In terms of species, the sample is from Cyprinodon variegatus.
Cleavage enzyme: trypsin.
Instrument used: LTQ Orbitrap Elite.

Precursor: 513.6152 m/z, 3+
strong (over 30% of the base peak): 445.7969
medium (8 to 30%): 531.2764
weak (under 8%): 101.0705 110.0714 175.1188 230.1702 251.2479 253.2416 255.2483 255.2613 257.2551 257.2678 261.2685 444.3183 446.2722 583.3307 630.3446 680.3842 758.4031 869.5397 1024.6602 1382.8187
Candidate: (tmt)-WDVQTPHGTIR - 0.99
Modified residues: a TMT 6/10/11-plex tag on the N-terminus
Theoretical neutral mass: 1537.8204 Da
Error: +2.2 ppm
Matched intensity: 19%
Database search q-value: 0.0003
Measured neutral mass: 1537.824 Da
Stretches of unproven order: W1-D2, G8-I10
Fragment annotation:
imm. Q	101.0705
imm. H	110.0714
y1	175.1188
cleaved tag	230.1702
y4	446.2722
b2	531.2764
y5	583.3307
b3	630.3446
y6	680.3842
b4	758.4031